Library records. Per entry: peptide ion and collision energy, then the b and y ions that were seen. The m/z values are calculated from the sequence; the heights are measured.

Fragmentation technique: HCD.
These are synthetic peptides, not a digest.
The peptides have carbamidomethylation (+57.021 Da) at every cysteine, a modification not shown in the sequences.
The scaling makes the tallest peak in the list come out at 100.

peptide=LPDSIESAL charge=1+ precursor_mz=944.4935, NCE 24
m/z: 211.144 h: 2.0 label: b2; m/z: 326.171 h: 4.0 label: b3; m/z: 413.203 h: 20.0 label: b4; m/z: 419.214 h: 1.0 label: y4
m/z: 526.287 h: 37.0 label: b5; m/z: 532.298 h: 2.0 label: y5; m/z: 619.330 h: 3.0 label: y6; m/z: 655.330 h: 72.0 label: b6
m/z: 742.362 h: 37.0 label: b7; m/z: 813.399 h: 100.0 label: b8; m/z: 831.409 h: 19.0 label: y8

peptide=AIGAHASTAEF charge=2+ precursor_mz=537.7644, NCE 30
m/z: 166.086 h: 100.0 label: y1; m/z: 185.128 h: 11.0 label: b2; m/z: 242.150 h: 3.0 label: b3; m/z: 295.129 h: 5.0 label: y2
m/z: 450.246 h: 10.0 label: b5; m/z: 521.283 h: 16.0 label: b6; m/z: 608.315 h: 10.0 label: b7; m/z: 709.363 h: 15.0 label: b8
m/z: 780.400 h: 41.0 label: b9; m/z: 890.400 h: 11.0 label: y9; m/z: 909.442 h: 49.0 label: b10

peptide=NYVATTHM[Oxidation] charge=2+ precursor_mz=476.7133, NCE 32
m/z: 166.053 h: 10.0 label: y1; m/z: 278.114 h: 58.0 label: b2; m/z: 303.112 h: 66.0 label: y2; m/z: 377.182 h: 44.0 label: b3
m/z: 404.160 h: 32.0 label: y3; m/z: 505.208 h: 33.0 label: y4; m/z: 576.245 h: 100.0 label: y5; m/z: 675.313 h: 84.0 label: y6
m/z: 838.376 h: 8.0 label: y7

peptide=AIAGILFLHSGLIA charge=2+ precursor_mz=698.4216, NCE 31
m/z: 185.128 h: 100.0 label: b2; m/z: 203.139 h: 46.0 label: y2; m/z: 256.166 h: 29.0 label: b3; m/z: 313.187 h: 77.0 label: b4
m/z: 426.271 h: 32.0 label: b5; m/z: 539.355 h: 14.0 label: b6; m/z: 597.336 h: 21.0 label: y6; m/z: 710.420 h: 14.0 label: y7
m/z: 857.488 h: 27.0 label: y8; m/z: 970.572 h: 54.0 label: y9; m/z: 1080.620 h: 19.0 label: b11; m/z: 1083.656 h: 12.0 label: y10
m/z: 1140.678 h: 17.0 label: y11; m/z: 1193.704 h: 38.0 label: b12; m/z: 1211.715 h: 41.0 label: y12

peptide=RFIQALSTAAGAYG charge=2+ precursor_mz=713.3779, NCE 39
m/z: 239.103 h: 100.0 label: y2; m/z: 304.177 h: 5.0 label: b2; m/z: 310.140 h: 3.0 label: y3; m/z: 408.740 h: 12.0 label: b7(2+)
m/z: 417.261 h: 8.0 label: b3; m/z: 494.782 h: 3.0 label: b9(2+); m/z: 545.319 h: 31.0 label: b4; m/z: 616.357 h: 100.0 label: b5
m/z: 729.441 h: 58.0 label: b6; m/z: 816.473 h: 23.0 label: b7; m/z: 917.520 h: 27.0 label: b8; m/z: 988.557 h: 35.0 label: b9
m/z: 1059.595 h: 12.0 label: b10; m/z: 1116.616 h: 52.0 label: b11; m/z: 1187.653 h: 26.0 label: b12

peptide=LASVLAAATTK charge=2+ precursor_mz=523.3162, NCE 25
m/z: 147.113 h: 2.0 label: y1; m/z: 185.128 h: 73.0 label: b2; m/z: 248.160 h: 3.0 label: y2; m/z: 272.160 h: 22.0 label: b3
m/z: 338.205 h: 7.0 label: y7(2+); m/z: 349.208 h: 8.0 label: y3; m/z: 371.229 h: 18.0 label: b4; m/z: 387.740 h: 2.0 label: y8(2+)
m/z: 420.245 h: 9.0 label: y4; m/z: 431.256 h: 7.0 label: y9(2+); m/z: 466.774 h: 1.0 label: y10(2+); m/z: 484.313 h: 8.0 label: b5
m/z: 491.282 h: 25.0 label: y5; m/z: 555.350 h: 3.0 label: b6; m/z: 562.320 h: 66.0 label: y6; m/z: 626.387 h: 1.0 label: b7
m/z: 675.404 h: 94.0 label: y7; m/z: 774.472 h: 19.0 label: y8; m/z: 861.504 h: 100.0 label: y9; m/z: 932.541 h: 19.0 label: y10

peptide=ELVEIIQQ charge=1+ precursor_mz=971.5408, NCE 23
m/z: 147.076 h: 2.0 label: y1; m/z: 243.134 h: 4.0 label: b2; m/z: 275.135 h: 24.0 label: y2; m/z: 342.202 h: 9.0 label: b3
m/z: 388.219 h: 26.0 label: y3; m/z: 471.245 h: 30.0 label: b4; m/z: 501.303 h: 14.0 label: y4; m/z: 584.329 h: 100.0 label: b5
m/z: 630.346 h: 11.0 label: y5; m/z: 697.413 h: 85.0 label: b6; m/z: 729.414 h: 5.0 label: y6; m/z: 825.472 h: 38.0 label: b7

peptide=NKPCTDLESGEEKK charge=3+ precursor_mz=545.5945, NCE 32
m/z: 147.113 h: 7.0 label: y1; m/z: 243.145 h: 12.0 label: b2; m/z: 275.208 h: 16.0 label: y2; m/z: 295.661 h: 3.0 label: y5(2+)
m/z: 339.177 h: 16.0 label: y6(2+); m/z: 358.655 h: 10.0 label: b6(2+); m/z: 403.698 h: 3.0 label: y7(2+); m/z: 404.250 h: 7.0 label: y3
m/z: 415.197 h: 2.0 label: b7(2+); m/z: 460.240 h: 7.0 label: y8(2+); m/z: 479.719 h: 1.0 label: b8(2+); m/z: 500.229 h: 3.0 label: b4
m/z: 517.754 h: 1.0 label: y9(2+); m/z: 533.293 h: 4.0 label: y4; m/z: 568.278 h: 1.0 label: y10(2+); m/z: 590.314 h: 21.0 label: y5
m/z: 601.276 h: 2.0 label: b5; m/z: 648.293 h: 9.0 label: y11(2+); m/z: 677.346 h: 63.0 label: y6; m/z: 696.819 h: 100.0 label: y12(2+)
m/z: 716.303 h: 45.0 label: b6; m/z: 760.867 h: 3.0 label: y13(2+); m/z: 806.389 h: 29.0 label: y7; m/z: 829.387 h: 14.0 label: b7
m/z: 919.473 h: 9.0 label: y8; m/z: 958.430 h: 4.0 label: b8; m/z: 1034.500 h: 5.0 label: y9; m/z: 1135.548 h: 10.0 label: y10
m/z: 1295.578 h: 4.0 label: y11

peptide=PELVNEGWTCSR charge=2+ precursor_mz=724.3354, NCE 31
m/z: 175.119 h: 3.0 label: y1; m/z: 227.103 h: 86.0 label: b2; m/z: 262.151 h: 4.0 label: y2; m/z: 340.187 h: 69.0 label: b3
m/z: 422.182 h: 7.0 label: y3; m/z: 439.255 h: 14.0 label: b4; m/z: 523.229 h: 17.0 label: y4; m/z: 553.298 h: 2.0 label: b5
m/z: 682.341 h: 5.0 label: b6; m/z: 709.309 h: 12.0 label: y5; m/z: 766.330 h: 63.0 label: y6; m/z: 895.373 h: 27.0 label: y7
m/z: 1009.416 h: 100.0 label: y8; m/z: 1108.484 h: 52.0 label: y9; m/z: 1221.568 h: 42.0 label: y10; m/z: 1350.611 h: 12.0 label: y11

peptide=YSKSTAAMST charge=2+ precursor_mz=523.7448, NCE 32
m/z: 104.052 h: 53.0 label: immonium M; m/z: 120.066 h: 75.0 label: y1; m/z: 207.098 h: 100.0 label: y2; m/z: 251.103 h: 10.0 label: b2
m/z: 338.138 h: 9.0 label: y3; m/z: 355.179 h: 8.0 label: b7(2+); m/z: 379.198 h: 4.0 label: b3; m/z: 464.216 h: 6.0 label: b9(2+)
m/z: 466.230 h: 7.0 label: b4; m/z: 581.260 h: 4.0 label: y6; m/z: 638.314 h: 18.0 label: b6; m/z: 709.352 h: 92.0 label: b7
m/z: 796.387 h: 18.0 label: y8; m/z: 840.392 h: 46.0 label: b8; m/z: 883.419 h: 10.0 label: y9; m/z: 927.424 h: 10.0 label: b9

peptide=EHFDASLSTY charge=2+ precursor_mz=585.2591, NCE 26
m/z: 182.081 h: 100.0 label: y1; m/z: 267.109 h: 20.0 label: b2; m/z: 283.129 h: 91.0 label: y2; m/z: 344.140 h: 2.0 label: b6(2+)
m/z: 370.161 h: 15.0 label: y3; m/z: 400.682 h: 4.0 label: b7(2+); m/z: 414.177 h: 9.0 label: b3; m/z: 444.198 h: 4.0 label: b8(2+)
m/z: 483.245 h: 2.0 label: y4; m/z: 529.204 h: 6.0 label: b4; m/z: 600.241 h: 26.0 label: b5; m/z: 687.273 h: 47.0 label: b6
m/z: 800.357 h: 55.0 label: b7; m/z: 887.389 h: 55.0 label: b8; m/z: 988.437 h: 23.0 label: b9

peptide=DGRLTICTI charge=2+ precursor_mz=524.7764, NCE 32
m/z: 132.102 h: 37.0 label: y1; m/z: 233.150 h: 62.0 label: y2; m/z: 272.148 h: 4.0 label: b5(2+); m/z: 328.690 h: 3.0 label: b6(2+)
m/z: 329.157 h: 5.0 label: b3; m/z: 393.180 h: 10.0 label: y3; m/z: 442.241 h: 6.0 label: b4; m/z: 543.289 h: 47.0 label: b5
m/z: 656.373 h: 100.0 label: b6; m/z: 816.403 h: 58.0 label: b7; m/z: 917.451 h: 32.0 label: b8